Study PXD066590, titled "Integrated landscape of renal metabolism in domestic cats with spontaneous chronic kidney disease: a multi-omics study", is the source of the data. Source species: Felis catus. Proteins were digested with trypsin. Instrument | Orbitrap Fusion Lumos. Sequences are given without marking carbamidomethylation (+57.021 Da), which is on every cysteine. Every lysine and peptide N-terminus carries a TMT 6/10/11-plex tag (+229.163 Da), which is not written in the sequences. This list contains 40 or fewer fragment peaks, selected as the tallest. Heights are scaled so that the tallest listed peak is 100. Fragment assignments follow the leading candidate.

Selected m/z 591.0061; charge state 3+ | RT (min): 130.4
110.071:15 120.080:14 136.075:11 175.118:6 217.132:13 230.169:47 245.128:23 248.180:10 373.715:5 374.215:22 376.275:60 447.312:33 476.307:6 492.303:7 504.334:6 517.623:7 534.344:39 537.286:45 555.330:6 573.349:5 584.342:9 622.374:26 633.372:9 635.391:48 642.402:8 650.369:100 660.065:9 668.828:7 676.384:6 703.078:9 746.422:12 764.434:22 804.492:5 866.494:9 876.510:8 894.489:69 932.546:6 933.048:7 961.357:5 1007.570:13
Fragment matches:
| m/z | ion |
|---|---|
| 120.080 | imm(F) |
| 136.075 | imm(Y) |
| 217.132 | int. PF-CO |
| 230.169 | intact tag |
| 245.128 | int. PF |
| 373.715 | y5-H2O++ |
| 376.275 | y1+ |
| 447.312 | y2+ |
| 534.344 | y3+ |
| 537.286 | b3+ |
| 622.374 | a4+ |
| 635.391 | y4+ |
| 650.369 | b4+ |
| 746.422 | y5-H2O+ |
| 764.434 | y5+ |
| 866.494 | a6+ |
| 894.489 | b6+ |
| 1007.570 | b7+ |
Top candidate: SYGIPFIETSAK
Conf.: almost certain, 99%
Alternatives: none
Chemical formula: C77[13C]8H133N15[15N]2O23
Calculated mass: 1769.9969 Da
Mass error: -0.3 ppm
Backbone bonds with an ion: 8 of 11
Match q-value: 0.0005
Source protein: KRAS proto-oncogene, GTPase (KRAS, A0ABI7XVG0)
Neutral mass: 1769.996 Da
Order taken from the database: S1-G3, P5-F6